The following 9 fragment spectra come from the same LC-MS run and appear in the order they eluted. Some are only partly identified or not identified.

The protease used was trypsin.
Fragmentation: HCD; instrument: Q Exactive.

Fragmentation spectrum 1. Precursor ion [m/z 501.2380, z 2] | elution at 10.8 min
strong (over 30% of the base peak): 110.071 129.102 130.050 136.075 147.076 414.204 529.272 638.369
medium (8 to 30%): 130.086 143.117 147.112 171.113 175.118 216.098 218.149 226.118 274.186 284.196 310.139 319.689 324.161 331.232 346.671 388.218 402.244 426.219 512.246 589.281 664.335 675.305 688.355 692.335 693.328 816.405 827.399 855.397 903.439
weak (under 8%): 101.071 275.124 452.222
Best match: unidentified

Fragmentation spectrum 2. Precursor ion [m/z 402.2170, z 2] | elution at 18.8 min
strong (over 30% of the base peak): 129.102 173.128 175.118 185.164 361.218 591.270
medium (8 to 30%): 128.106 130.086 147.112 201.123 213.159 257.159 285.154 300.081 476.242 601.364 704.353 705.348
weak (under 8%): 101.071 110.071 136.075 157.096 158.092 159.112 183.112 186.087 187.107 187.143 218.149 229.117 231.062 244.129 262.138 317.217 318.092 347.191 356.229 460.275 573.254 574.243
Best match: VIDDSVR (high, 95%)
Mods: none
Formula: C33H58N10O13
Calculated mass: 802.4185 Da
Order not shown by the fragments: S5-V6
Peak assignments: [(185.164, "a2"), (591.270, "y5"), (361.218, "y3"), (175.118, "y1"), (476.242, "y4"), (201.123, "internal ID-CO"), (704.353, "y6"), (257.159, "y2-NH3"), (300.081, "internal DDS-H2O"), (213.159, "b2"), (229.117, "internal ID"), (158.092, "y1-NH3"), (159.112, "internal SV-CO"), (574.243, "y5-NH3"), (231.062, "internal DD"), (573.254, "y5-H2O"), (187.107, "internal SV"), (318.092, "internal DDS")]

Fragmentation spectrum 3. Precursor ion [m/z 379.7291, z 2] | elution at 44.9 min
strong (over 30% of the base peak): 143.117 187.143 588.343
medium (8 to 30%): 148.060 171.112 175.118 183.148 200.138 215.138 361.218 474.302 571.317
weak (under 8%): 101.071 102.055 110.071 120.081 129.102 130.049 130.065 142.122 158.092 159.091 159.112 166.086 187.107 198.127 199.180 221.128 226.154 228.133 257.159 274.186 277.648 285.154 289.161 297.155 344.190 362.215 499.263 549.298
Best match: GINLSVR (moderate, 80%)
Peak assignments: [(143.117, "a2"), (588.343, "y5"), (175.118, "y1"), (361.218, "y3"), (171.112, "b2"), (474.302, "y4"), (200.138, "internal IN-CO"), (571.317, "y5-NH3"), (228.133, "internal IN"), (158.092, "y1-NH3"), (159.112, "internal SV-CO"), (257.159, "a3"), (187.107, "internal SV"), (344.190, "y3-NH3"), (274.186, "y2"), (285.154, "b3")]

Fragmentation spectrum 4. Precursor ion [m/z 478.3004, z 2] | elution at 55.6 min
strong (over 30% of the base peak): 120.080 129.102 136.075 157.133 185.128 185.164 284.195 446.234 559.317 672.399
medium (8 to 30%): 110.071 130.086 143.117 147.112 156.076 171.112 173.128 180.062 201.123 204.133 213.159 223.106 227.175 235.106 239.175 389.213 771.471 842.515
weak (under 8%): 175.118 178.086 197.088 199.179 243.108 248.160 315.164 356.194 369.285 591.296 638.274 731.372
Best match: LAVILGGQGK (very high, 99%)
Mods: none
Formula: C43H78N12O12
Calculated mass: 954.5862 Da
Order not shown by the fragments: L1-A2, G7-Q8
Peak assignments: [(185.128, "b2"), (559.317, "y6"), (446.234, "y5"), (157.133, "a2"), (284.195, "b3"), (129.102, "y1-H2O"), (185.164, "internal VI-CO"), (672.399, "y7"), (204.133, "y2"), (771.471, "y8"), (147.112, "y1"), (213.159, "internal VI"), (389.213, "y4"), (130.086, "y1-NH3"), (143.117, "internal AV-CO"), (227.175, "internal IL"), (171.112, "internal AV"), (356.194, "internal LGGQ"), (243.108, "internal GGQ"), (199.179, "internal IL-CO"), (315.164, "y3-NH3")]

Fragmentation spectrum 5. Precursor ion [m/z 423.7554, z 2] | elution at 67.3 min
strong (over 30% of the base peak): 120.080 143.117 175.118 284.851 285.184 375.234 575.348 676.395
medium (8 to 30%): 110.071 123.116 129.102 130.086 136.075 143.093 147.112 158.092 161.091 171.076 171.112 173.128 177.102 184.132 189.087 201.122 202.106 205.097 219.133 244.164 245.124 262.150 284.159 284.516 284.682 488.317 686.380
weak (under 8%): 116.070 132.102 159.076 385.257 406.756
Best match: GLTSLISR (high, 95%)
Mods: none
Formula: C36H67N11O12
Calculated mass: 845.4971 Da
Order not shown by the fragments: G1-L2
Peak assignments: [(143.117, "a2"), (676.395, "y6"), (575.348, "y5"), (375.234, "y3"), (175.118, "y1"), (171.112, "b2"), (488.317, "y4"), (201.122, "internal SL"), (262.150, "y2"), (173.128, "internal SL-CO"), (245.124, "y2-NH3"), (161.091, "internal TS-CO"), (158.092, "y1-NH3"), (244.164, "a3"), (171.076, "internal TS-H2O"), (189.087, "internal TS")]

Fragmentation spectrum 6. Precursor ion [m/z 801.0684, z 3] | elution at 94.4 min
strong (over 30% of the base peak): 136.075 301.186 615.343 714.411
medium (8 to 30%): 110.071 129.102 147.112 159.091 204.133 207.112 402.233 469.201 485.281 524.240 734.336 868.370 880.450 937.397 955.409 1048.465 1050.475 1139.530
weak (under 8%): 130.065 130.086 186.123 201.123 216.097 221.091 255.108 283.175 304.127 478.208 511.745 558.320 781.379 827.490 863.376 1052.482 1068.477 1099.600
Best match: unidentified

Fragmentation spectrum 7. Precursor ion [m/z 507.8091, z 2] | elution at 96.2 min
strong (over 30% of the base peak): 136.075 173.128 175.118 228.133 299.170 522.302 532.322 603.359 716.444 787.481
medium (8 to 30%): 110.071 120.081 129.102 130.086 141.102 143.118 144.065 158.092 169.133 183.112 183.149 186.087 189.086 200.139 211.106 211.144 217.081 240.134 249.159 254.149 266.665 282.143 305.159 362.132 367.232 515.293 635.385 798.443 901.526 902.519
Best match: INALAPIFR (very high, 98%)
Mods: none
Formula: C48H79N13O11
Calculated mass: 1013.6022 Da
Order not shown by the fragments: P6-F8
Peak assignments: [(228.133, "b2"), (603.359, "y5"), (787.481, "y7"), (532.322, "y4"), (299.170, "b3"), (175.118, "y1"), (716.444, "y6"), (120.081, "Imm-F"), (901.526, "y8"), (211.106, "b2-NH3"), (515.293, "y4-NH3"), (305.159, "y2-NH3"), (158.092, "y1-NH3"), (282.143, "b3-NH3"), (186.087, "internal NA"), (183.149, "internal PI-CO"), (211.144, "internal PI"), (266.665, "y4^2"), (200.139, "a2")]

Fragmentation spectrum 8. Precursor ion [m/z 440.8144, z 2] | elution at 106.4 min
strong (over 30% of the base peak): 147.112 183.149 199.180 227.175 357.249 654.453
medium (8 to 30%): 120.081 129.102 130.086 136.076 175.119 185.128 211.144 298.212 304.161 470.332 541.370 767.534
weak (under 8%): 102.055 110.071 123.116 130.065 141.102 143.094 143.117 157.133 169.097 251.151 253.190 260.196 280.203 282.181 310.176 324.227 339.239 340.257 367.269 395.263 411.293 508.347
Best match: ILLALPIK (very high, 99%)
Mods: none
Formula: C44H81N9O9
Calculated mass: 879.6157 Da
Order not shown by the fragments: none
Peak assignments: [(357.249, "y3"), (199.180, "a2"), (654.453, "y6"), (147.112, "y1"), (227.175, "b2"), (183.149, "internal LP-CO"), (129.102, "y1-H2O"), (211.144, "internal LP"), (541.370, "y5"), (130.086, "y1-NH3"), (470.332, "y4"), (767.534, "y7"), (298.212, "internal LLA"), (185.128, "internal LA"), (260.196, "y2"), (282.181, "internal ALP"), (395.263, "internal LALP"), (157.133, "internal LA-CO"), (339.239, "y3-H2O"), (324.227, "internal LPI"), (340.257, "b3"), (411.293, "b4")]

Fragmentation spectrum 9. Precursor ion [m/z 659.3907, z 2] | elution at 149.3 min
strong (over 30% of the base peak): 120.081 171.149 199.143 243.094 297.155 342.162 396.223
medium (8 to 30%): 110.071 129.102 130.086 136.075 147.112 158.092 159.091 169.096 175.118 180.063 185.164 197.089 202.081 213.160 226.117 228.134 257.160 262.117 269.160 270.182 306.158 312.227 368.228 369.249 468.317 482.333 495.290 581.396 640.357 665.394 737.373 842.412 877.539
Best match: no peptide assigned